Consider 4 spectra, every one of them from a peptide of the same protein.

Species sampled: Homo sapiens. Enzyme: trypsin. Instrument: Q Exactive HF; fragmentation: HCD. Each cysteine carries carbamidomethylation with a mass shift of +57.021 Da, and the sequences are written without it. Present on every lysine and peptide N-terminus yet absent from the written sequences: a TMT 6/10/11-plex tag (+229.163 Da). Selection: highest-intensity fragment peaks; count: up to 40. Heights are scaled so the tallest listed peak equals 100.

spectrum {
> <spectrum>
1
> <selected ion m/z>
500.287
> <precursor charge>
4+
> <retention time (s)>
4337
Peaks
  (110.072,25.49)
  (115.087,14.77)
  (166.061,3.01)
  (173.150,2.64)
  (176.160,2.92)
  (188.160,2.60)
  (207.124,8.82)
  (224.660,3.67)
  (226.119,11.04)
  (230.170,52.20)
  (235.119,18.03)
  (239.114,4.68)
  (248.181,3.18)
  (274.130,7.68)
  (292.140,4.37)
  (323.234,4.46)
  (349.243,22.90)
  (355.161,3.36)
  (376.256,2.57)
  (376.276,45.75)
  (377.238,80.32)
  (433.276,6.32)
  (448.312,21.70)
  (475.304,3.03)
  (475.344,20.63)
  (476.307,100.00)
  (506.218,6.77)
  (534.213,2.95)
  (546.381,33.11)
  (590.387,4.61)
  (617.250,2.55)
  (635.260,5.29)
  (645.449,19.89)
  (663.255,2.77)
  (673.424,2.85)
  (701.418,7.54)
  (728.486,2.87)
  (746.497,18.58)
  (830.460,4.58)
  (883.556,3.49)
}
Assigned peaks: 376.276 (y1+ +K), 475.344 (y2+ +V), 546.381 (y3+ +A), 645.449 (y4+ +V), 746.497 (y5+ +T), 883.556 (y6+ +H), 377.238 (b1+ +F), 476.307 (b2+ +V), 701.418 (b4+ +PQ), 830.460 (b5+ +E), 728.486 (y5-H2O+), 433.276 (y6-H2O++), 349.243 (a1+), 448.312 (a2+), 673.424 (a4+), 207.124 (internal PH-CO), 226.119 (internal PQ), 235.119 (internal PH), 239.114 (internal HT), 292.140 (internal GPH), 355.161 (internal PQE), 110.072 (Imm-H), 230.170 (intact tag)
Leading candidate: FVPQEMGPHTVAVK
Match confidence: high

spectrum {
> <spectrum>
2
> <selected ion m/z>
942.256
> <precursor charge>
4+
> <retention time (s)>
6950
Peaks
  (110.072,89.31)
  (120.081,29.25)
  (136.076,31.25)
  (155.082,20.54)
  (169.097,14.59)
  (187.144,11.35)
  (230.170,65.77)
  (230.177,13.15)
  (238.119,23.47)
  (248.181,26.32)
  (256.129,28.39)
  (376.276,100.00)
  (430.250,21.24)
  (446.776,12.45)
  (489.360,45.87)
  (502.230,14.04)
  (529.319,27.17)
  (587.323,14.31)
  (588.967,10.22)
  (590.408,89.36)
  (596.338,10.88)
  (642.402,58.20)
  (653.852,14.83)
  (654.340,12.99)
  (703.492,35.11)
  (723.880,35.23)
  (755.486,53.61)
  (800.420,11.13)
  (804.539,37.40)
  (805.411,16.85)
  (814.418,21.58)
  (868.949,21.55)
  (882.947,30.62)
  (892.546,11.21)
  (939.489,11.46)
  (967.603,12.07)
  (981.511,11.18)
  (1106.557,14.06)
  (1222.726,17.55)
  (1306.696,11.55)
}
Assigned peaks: 376.276 (y1+ +K), 489.360 (y2+ +I), 590.408 (y3+ +T), 703.492 (y4+ +I), 804.539 (y5+ +T), 967.603 (y6+ +Y), 1222.726 (y9+ +PGT), 430.250 (b2+ +AE), 529.319 (b3+ +V), 642.402 (b4+ +L), 755.486 (b5+ +I), 892.546 (b6+ +H), 446.776 (b6++), 596.338 (b9++ +NNA), 1306.696 (b10+ +D), 653.852 (b10++), 814.418 (b13++ +GTY), 882.947 (b14++ +H), 588.967 (b14+++), 939.489 (b15++ +I), 723.880 (b12-H2O++), 805.411 (b13-H2O++), 1106.557 (b18-NH3++), 155.082 (internal PG), 169.097 (internal PA), 238.119 (internal SPA-H2O), 256.129 (internal SPA), 110.072 (Imm-H), 120.081 (Imm-F), 136.076 (Imm-Y), 230.170 (intact tag)
Leading candidate: AEVLIHNNADGTYHITYSPAFPGTYTITIK
Match confidence: high

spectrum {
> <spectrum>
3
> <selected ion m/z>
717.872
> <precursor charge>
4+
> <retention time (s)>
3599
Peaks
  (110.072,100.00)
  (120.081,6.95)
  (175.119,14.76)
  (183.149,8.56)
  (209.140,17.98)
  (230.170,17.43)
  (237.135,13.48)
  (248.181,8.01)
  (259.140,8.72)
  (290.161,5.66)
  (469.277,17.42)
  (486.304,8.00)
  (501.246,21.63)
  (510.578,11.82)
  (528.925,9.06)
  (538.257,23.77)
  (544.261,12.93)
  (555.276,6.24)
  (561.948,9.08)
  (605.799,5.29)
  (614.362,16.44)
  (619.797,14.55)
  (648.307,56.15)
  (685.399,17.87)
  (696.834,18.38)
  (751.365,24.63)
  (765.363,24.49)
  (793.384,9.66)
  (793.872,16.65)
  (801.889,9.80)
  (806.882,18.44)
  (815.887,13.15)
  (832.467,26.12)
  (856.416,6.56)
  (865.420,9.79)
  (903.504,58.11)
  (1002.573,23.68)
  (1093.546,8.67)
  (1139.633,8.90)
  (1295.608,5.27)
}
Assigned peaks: 175.119 (y1+ +R), 486.304 (y4+ +PIT), 614.362 (y6+ +GA), 685.399 (y7+ +A), 832.467 (y8+ +F), 903.504 (y9+ +A), 1002.573 (y10+ +V), 1139.633 (y11+ +H), 555.276 (b7++), 619.797 (b8++ +E), 1295.608 (b9+ +G), 648.307 (b9++), 696.834 (b10++ +P), 765.363 (b11++ +H), 510.578 (b11+++), 815.887 (b12++ +T), 544.261 (b12+++), 865.420 (b13++ +V), 259.140 (y2-NH3+), 469.277 (y4-NH3+), 793.384 (b4-NH3+), 806.882 (b12-H2O++), 856.416 (b13-H2O++), 209.140 (internal VH-CO), 237.135 (internal VH), 110.072 (Imm-H), 120.081 (Imm-F), 230.170 (intact tag)
Leading candidate: CTYRPAMEGPHTVHVAFAGAPITR
Match confidence: high

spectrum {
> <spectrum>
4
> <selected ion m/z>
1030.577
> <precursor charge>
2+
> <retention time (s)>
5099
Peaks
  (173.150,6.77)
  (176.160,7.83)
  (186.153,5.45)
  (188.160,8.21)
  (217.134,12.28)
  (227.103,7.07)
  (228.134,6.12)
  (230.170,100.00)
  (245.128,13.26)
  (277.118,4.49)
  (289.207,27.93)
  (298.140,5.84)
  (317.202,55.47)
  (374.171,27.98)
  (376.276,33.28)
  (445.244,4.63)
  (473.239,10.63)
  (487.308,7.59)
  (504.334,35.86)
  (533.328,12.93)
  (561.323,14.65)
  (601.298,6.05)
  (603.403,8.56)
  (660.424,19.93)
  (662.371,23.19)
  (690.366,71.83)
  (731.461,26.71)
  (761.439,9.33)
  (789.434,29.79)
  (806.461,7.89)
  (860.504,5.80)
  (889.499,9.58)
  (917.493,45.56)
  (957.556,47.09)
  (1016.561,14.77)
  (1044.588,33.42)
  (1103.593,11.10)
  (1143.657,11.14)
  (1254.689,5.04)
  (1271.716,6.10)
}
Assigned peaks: 376.276 (y1+ +K), 504.334 (y2+ +Q), 603.403 (y3+ +V), 660.424 (y4+ +G), 731.461 (y5+ +A), 860.504 (y6+ +E), 957.556 (y7+ +P), 1044.588 (y8+ +S), 1143.657 (y9+ +V), 1271.716 (y10+ +Q), 317.202 (b1+ +S), 561.323 (b3+ +PF), 690.366 (b4+ +E), 789.434 (b5+ +V), 917.493 (b6+ +Q), 1016.561 (b7+ +V), 1103.593 (b8+ +S), 487.308 (y2-NH3+), 1254.689 (y10-NH3+), 289.207 (a1+), 533.328 (a3+), 662.371 (a4+), 761.439 (a5+), 889.499 (a6+), 217.134 (internal PF-CO), 227.103 (internal PE), 228.134 (internal VQ), 245.128 (internal PF), 277.118 (internal FE), 298.140 (internal PEA), 374.171 (internal PFE), 473.239 (internal PFEV), 601.298 (internal PFEVQ), 230.170 (intact tag)
Leading candidate: SPFEVQVSPEAGVQK
Match confidence: high

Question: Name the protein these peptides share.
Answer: Filamin-C (FLNC, Q14315).